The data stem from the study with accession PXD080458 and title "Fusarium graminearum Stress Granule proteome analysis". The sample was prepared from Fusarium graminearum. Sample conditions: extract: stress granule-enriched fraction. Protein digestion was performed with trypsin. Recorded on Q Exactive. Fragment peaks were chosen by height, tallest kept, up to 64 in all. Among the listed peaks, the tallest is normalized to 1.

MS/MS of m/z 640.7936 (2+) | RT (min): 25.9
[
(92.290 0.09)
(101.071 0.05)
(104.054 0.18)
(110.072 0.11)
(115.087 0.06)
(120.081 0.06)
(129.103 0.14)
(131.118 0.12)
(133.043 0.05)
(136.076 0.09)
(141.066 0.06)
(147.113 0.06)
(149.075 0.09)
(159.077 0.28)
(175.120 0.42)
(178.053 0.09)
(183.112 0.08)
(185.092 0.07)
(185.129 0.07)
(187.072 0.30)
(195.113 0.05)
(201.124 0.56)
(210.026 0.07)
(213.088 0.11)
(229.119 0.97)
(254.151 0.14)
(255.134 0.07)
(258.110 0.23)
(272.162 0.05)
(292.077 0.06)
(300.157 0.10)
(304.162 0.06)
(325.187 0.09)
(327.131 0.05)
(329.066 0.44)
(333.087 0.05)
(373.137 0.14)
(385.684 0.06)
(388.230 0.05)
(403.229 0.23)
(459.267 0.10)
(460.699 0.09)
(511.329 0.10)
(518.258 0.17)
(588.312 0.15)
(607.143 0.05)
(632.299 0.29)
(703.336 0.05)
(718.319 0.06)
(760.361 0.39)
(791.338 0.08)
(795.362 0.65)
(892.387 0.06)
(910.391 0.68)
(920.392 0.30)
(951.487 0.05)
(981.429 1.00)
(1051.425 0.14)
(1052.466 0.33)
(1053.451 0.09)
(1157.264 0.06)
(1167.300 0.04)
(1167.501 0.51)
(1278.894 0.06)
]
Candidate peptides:
  LN(+0.98)AADYNDVER (0.99)
Modifications: deamidation on N2
Calculated monoisotopic mass: 1279.5681 Da
Explained intensity: 62%
Bonds covered: 10 of 10
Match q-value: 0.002
Taxon: Gibberella zeae
Observed mass: 1279.573 Da
Residues whose order the peaks leave open: none
Annotated peaks:
[
(92.290 0.09) [none]
(101.071 0.05) [none]
(104.054 0.18) [none]
(110.072 0.11) [none]
(115.087 0.06) [none]
(120.081 0.06) [none]
(129.103 0.14) [none]
(131.118 0.12) [none]
(133.043 0.05) [none]
(136.076 0.09) [imm Y]
(141.066 0.06) [none]
(147.113 0.06) [none]
(149.075 0.09) [none]
(159.077 0.28) [internal-N(+0.98)A-CO]
(175.120 0.42) [y1]
(178.053 0.09) [none]
(183.112 0.08) [none]
(185.092 0.07) [none]
(185.129 0.07) [none]
(187.072 0.30) [internal-N(+0.98)A]
(195.113 0.05) [none]
(201.124 0.56) [a2]
(210.026 0.07) [none]
(213.088 0.11) [none]
(229.119 0.97) [b2]
(254.151 0.14) [none]
(255.134 0.07) [none]
(258.110 0.23) [internal-N(+0.98)AA]
(272.162 0.05) [a3]
(292.077 0.06) [none]
(300.157 0.10) [b3]
(304.162 0.06) [y2]
(325.187 0.09) [none]
(327.131 0.05) [none]
(329.066 0.44) [none]
(333.087 0.05) [none]
(373.137 0.14) [internal-N(+0.98)AAD]
(385.684 0.06) [none]
(388.230 0.05) [none]
(403.229 0.23) [y3]
(459.267 0.10) [none]
(460.699 0.09) [none]
(511.329 0.10) [none]
(518.258 0.17) [y4]
(588.312 0.15) [none]
(607.143 0.05) [none]
(632.299 0.29) [y5]
(703.336 0.05) [none]
(718.319 0.06) [none]
(760.361 0.39) [none]
(791.338 0.08) [none]
(795.362 0.65) [y6]
(892.387 0.06) [y7-H2O]
(910.391 0.68) [y7]
(920.392 0.30) [none]
(951.487 0.05) [none]
(981.429 1.00) [y8]
(1051.425 0.14) [none]
(1052.466 0.33) [y9]
(1053.451 0.09) [none]
(1157.264 0.06) [none]
(1167.300 0.04) [none]
(1167.501 0.51) [y10]
(1278.894 0.06) [none]
]